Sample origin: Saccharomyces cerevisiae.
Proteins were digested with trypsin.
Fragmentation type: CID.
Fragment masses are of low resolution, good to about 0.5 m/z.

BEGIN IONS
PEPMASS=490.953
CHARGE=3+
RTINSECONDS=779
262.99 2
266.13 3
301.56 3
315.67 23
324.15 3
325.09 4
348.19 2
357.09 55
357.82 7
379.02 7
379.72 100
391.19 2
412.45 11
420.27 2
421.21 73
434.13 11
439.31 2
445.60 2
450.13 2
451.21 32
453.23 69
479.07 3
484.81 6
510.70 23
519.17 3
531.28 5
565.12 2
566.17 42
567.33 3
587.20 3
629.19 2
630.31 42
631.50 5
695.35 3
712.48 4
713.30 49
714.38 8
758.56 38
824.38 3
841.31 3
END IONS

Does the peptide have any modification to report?
Yes, this peptide has an iTRAQ 8-plex tag on the N-terminus and an iTRAQ 8-plex tag on K7.

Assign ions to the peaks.
379.72 (b4^2+), 421.21 (y4^2+), 453.23 (b5^2+), 357.09 (y3^2+), 713.30 (y3), 566.17 (y2), 630.31 (b3), 451.21 (y1), 315.67 (b3^2+), 412.45 (y4-18^2+ or y4-17^2+), 434.13 (b1), 714.38 (y3 iso1), 631.50 (b3 iso1), 531.28 (b2), 519.17 (y6^2+), 567.33 (y2 iso1), 824.38 (y4-17), 841.31 (y4), 695.35 (y3-18)

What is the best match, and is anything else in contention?
[iTRAQ8plex]-EPVQFDK[iTRAQ8plex], very high, 99%

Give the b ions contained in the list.
b1, b2, b3, b4 and b5.

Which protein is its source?
Ribonucleoside-diphosphate reductase large chain 1 (RNR1, P21524), residues 11 to 17; number of other genes with the same peptide: 1.